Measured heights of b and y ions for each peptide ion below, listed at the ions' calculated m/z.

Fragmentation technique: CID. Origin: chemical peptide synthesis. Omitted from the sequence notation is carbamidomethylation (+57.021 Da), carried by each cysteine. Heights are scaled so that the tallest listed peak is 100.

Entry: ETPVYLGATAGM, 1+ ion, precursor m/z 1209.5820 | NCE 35
379.165 2 y4
507.223 4 y6
620.307 13 y7
703.366 17 b6
760.388 4 b7
783.371 23 y8
831.425 52 b8
932.472 50 b9
979.492 60 y10
1003.509 100 b10
1060.531 62 b11

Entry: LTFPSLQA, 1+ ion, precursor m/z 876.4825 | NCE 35
331.198 3 y3
515.282 100 y5
546.292 4 b5
659.376 47 b6
662.351 54 y6
763.398 1 y7
787.435 40 b7

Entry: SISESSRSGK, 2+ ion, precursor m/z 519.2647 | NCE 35
201.123 14 b2
204.134 1 y2
288.155 4 b3
291.166 4 y3
311.169 3 y6(2+)
375.691 2 y7(2+)
417.198 1 b4
419.207 100 y8(2+)
446.212 2 b9(2+)
447.267 4 y4
475.749 7 y9(2+)
504.230 7 b5
534.299 9 y5
621.331 30 y6
747.363 5 b7
750.374 13 y7
834.395 2 b8
837.406 74 y8
891.417 6 b9

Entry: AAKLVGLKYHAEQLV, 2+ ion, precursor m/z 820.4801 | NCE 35
384.261 8 b4
483.329 10 b5
540.350 2 b6
541.329 1 b10(2+)
559.309 1 y5
576.848 1 b11(2+)
641.369 5 b12(2+)
653.434 11 b7
685.396 3 y12(2+)
696.367 11 y6
705.399 39 b13(2+)
749.443 6 y13(2+)
761.941 100 b14(2+)
781.529 6 b8
784.962 2 y14(2+)
859.431 6 y7
944.593 5 b9
987.526 9 y8
1081.652 9 b10
1100.610 3 y9
1152.689 7 b11
1157.631 21 y10
1256.700 9 y11
1281.731 8 b12
1369.784 4 y12

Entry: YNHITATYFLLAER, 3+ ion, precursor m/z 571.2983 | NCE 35
175.119 19 y1
208.090 2 b3(2+)
244.645 5 y4(2+)
264.632 2 b4(2+)
301.187 9 y5(2+)
304.162 25 y2
315.156 5 b5(2+)
350.674 4 b6(2+)
375.199 100 y3
401.198 5 b7(2+)
415.172 11 b3
456.253 14 y7(2+)
482.730 18 b8(2+)
488.283 79 y4
506.777 9 y8(2+)
528.257 21 b4
542.295 49 y9(2+)
556.264 32 b9(2+)
592.819 4 y10(2+)
601.367 40 y5
612.806 39 b10(2+)
629.304 4 b5
649.361 4 y11(2+)
669.348 88 b11(2+)
700.341 7 b6
704.867 30 b12(2+)
717.891 9 y12(2+)
748.435 21 y6
769.388 12 b13(2+)
774.912 5 y13(2+)
801.389 9 b7
911.499 4 y7
964.452 9 b8
1012.546 2 y8
1111.521 5 b9
1224.605 2 b10